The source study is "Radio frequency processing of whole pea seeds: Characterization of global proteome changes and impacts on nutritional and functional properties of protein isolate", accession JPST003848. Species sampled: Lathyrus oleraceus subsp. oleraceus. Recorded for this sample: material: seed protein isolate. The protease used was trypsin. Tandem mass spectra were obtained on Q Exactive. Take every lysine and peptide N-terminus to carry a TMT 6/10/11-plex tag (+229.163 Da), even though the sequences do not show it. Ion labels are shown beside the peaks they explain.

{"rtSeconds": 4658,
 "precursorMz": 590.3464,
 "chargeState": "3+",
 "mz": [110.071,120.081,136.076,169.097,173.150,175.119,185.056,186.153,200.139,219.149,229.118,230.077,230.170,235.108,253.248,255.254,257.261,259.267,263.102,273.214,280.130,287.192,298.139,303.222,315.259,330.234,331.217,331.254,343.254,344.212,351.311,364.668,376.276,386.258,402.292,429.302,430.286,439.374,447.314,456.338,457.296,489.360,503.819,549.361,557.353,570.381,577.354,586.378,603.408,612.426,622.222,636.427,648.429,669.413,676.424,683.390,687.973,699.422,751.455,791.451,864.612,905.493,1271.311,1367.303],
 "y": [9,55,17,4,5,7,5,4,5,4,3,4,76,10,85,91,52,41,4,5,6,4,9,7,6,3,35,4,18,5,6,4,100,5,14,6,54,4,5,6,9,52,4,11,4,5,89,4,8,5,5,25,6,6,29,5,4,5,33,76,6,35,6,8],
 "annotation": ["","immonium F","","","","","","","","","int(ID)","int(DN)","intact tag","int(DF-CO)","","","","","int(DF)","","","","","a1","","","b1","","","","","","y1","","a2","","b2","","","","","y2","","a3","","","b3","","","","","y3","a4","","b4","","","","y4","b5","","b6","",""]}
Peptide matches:
1. TVFVDNIDFLK - 0.99
Modifications: only the fixed ones
Precursor mass error: -0.2 ppm
Matched intensity: 58%
Cleavages seen: 10 of 10
Source protein: Lactoylglutathione lyase (KIW84_070442, A0A9D4VGR2)
Position in protein: 327-337
Protein's organism: Pisum sativum
Neutral mass: 1768.017 Da